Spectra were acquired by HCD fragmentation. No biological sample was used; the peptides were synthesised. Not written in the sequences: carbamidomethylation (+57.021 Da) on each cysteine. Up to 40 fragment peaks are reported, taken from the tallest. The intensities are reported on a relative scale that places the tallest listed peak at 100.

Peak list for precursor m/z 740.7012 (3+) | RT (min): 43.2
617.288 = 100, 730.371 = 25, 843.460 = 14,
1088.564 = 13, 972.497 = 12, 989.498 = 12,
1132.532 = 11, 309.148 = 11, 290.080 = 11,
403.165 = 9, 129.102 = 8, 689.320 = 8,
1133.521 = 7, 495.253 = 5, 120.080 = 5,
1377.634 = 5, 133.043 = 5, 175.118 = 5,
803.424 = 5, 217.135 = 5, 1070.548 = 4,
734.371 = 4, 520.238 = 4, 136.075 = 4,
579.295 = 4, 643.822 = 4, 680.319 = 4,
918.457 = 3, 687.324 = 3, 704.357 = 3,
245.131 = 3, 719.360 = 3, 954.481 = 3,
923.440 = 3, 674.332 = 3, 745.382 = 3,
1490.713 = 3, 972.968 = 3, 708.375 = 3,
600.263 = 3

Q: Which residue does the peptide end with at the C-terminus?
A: Arginine, written R.

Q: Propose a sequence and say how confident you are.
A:
#1 LMTKETVDAVCELIPSEER | 99%

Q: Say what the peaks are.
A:
- y1, 175.118
- y4, 520.238
- y5, 617.288
- y5²⁺, 309.148
- y6, 730.371
- y7, 843.460
- y8, 972.497
- y9, 1132.532
- b2, 245.131
- b6, 704.357
- b7, 803.424
- b8, 918.457
- b9, 989.498
- b9²⁺, 495.253
- b10, 1088.564
- b12, 1377.634
- b12²⁺, 689.320
- b13, 1490.713
- y5-NH3, 600.263
- y8-H2O, 954.481
- b10-H2O, 1070.548
- b12-H2O²⁺, 680.319
- a2, 217.135
- internal CE, 290.080
- internal CEL, 403.165
- immonium C(cam), 133.043

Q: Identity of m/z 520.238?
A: The ion at m/z 520.238 is y4, corresponding to the last 4 residues (SEER), charge 1+.

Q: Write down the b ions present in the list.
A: b2, b6, b7, b8, b9, b10, b12 and b13.